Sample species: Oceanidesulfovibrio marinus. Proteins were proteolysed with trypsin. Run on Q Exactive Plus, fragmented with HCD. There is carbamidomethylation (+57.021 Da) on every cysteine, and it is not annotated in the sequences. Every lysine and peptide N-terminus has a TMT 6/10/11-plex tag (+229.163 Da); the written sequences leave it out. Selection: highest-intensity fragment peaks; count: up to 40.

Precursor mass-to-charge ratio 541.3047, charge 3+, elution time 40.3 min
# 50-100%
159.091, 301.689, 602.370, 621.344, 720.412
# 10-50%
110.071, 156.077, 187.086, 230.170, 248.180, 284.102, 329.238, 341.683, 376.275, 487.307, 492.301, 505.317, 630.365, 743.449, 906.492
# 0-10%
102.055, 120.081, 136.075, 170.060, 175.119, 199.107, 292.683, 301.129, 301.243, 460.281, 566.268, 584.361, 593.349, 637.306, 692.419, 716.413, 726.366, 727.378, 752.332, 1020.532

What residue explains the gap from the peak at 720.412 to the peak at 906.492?
They sit 186.080 apart, and that matches tryptophan (W) (residue mass 186.079).

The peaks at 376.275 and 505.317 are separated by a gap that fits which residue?
They sit 129.042 apart, and that matches glutamate (E) (residue mass 129.043).

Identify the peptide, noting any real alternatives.
VYEVWNPEK
Confidence: very strong, 99%
Lower-ranked matches: -

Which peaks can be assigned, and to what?
- 159.09: immonium W
- 602.37: y3
- 621.34: b3
- 720.41: b4
- 301.69: y3++
- 376.28: y1
- 505.32: y2
- 230.17: whole tag
- 329.24: b1
- 487.31: y2-H2O
- 906.49: b5
- 492.30: b2
- 716.41: y4
- 692.42: a4
- 301.13: internal WN
- 292.68: y3-H2O++
- 136.08: immonium Y
- 593.35: a3
- 102.06: immonium E
- 301.24: a1
- 1020.53: b6
- 584.36: y3-H2O

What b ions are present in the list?
b1, b2, b3, b4, b5 and b6.

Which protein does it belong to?
Alkyl hydroperoxide reductase C (E8L03_16885, A0ABX6NP67), residues 208 to 216; number of other genes with the same peptide: 1.

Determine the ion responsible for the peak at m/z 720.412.
You are looking at b4 at m/z 720.412, which corresponds to the first 4 residues (VYEV), charge 1+.